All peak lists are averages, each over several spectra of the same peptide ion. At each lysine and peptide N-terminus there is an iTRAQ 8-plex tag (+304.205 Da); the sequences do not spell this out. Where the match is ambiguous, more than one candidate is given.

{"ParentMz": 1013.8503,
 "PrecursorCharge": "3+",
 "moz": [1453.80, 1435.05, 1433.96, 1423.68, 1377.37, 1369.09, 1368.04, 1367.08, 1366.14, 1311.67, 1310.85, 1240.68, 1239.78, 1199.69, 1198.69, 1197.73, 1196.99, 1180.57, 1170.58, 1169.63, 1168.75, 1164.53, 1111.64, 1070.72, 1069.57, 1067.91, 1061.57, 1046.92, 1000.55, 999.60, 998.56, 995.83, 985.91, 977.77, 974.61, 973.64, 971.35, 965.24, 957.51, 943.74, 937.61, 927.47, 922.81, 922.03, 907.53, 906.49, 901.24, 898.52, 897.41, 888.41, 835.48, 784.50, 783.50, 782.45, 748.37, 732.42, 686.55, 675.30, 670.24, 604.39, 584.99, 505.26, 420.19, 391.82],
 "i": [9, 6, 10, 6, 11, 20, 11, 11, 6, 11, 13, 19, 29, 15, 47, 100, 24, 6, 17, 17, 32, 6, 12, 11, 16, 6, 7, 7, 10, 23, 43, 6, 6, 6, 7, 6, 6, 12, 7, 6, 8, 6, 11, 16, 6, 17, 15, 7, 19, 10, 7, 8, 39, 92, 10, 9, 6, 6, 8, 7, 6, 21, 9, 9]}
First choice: DITNSAYQPEYDVAGITDPFLHIR
Estimated confidence: 99%
Modified residues: only the fixed ones; Formula: C130[13C]7H207N34[15N]O43; Protein: AP-1 complex subunit gamma-1 (GAMMA-ADR, Q84K16); Protein positions: 229-252
Fragment ions: y6++ = 391.82, b1+ = 420.19, a2+ = 505.26, y10++ = 584.99, b4+ = 748.37, y6+ = 782.45, y6+ isotope = 783.50, b5+ = 835.48, b6-H2O+ = 888.41, y7+ = 897.41, y7+ isotope = 898.52, b13++ = 901.24, b6+ = 906.49, b6+ isotope = 907.53, y16++ = 922.03, b14-H2O++ = 927.47, b15++ = 965.24, y17++ = 985.91, y8+ = 998.56, y8+ isotope = 999.60, b7+ = 1069.57, b7+ isotope = 1070.72, y9+ = 1111.64, y10+ = 1168.75, y10+ isotope = 1169.63, b8-NH3+ = 1180.57, b8+ = 1197.73, b8+ isotope = 1198.69, y11+ = 1239.78, y11+ isotope = 1240.68, y23++ = 1310.85, b10+ = 1423.68, y13+ = 1453.80

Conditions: Origin (species): Arabidopsis thaliana. Fragmentation | CID. Low-resolution MS/MS; allow 0.5 m/z on fragment masses.